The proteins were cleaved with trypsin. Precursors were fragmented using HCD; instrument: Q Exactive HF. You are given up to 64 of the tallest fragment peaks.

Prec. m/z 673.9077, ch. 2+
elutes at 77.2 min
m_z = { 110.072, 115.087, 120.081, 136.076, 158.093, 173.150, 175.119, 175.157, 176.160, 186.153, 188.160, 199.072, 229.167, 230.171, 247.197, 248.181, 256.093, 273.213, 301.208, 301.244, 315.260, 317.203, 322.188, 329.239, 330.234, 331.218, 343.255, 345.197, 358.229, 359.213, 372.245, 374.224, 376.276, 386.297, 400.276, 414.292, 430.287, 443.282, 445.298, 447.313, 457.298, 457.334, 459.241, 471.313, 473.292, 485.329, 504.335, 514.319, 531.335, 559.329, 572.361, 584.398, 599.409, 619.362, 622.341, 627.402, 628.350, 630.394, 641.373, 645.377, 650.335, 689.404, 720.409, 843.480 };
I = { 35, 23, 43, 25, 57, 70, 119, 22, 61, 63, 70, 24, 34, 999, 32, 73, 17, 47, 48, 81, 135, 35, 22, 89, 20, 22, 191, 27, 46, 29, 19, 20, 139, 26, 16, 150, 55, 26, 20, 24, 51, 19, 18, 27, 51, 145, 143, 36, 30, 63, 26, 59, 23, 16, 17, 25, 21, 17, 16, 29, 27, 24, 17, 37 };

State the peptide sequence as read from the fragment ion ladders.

The precursor ion (m/z 673.9077, charge 2+) has a neutral mass of 1345.801 Da.

y series, C-terminal end first, starting from the mass of water plus a proton (19.018):
y1 376.276: +357.258 = K(+229.16)
y2 447.313: +71.037 = A
y3 504.335: +57.022 = G
y4 619.362: +115.027 = D
y5 720.409: +101.047 = T
Spacing between the final y ion and MH+: 626.40 = an open gap

b ions, from the N-terminus, starting at a proton (1.007):
b1 329.239: +328.232 = V with the terminal +229.16
b2 457.298: +128.059 = Q
b3 514.319: +57.021 = G
b4 627.402: +113.083 = L/I
b6 843.480: +216.078 = a mass that would fit D + T, or E + S
Step from the final b ion to the whole peptide (MH+ - H2O): 485.32 = a mass that would fit K(+229.16) + Q

It matches [+229.1629]-VQGLTDGAK[+229.1629], which is 1345.797 Da by calculation. These steps cannot tell L from I.

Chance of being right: 0.99
Peaks accounted for:
376.276 → y1
447.313 → y2
504.335 → y3
619.362 → y4
720.409 → y5
329.239 → b1
457.298 → b2
514.319 → b3
627.402 → b4
843.480 → b6
430.287 → y2-NH3
301.244 → a1
599.409 → a4
230.171 → whole tag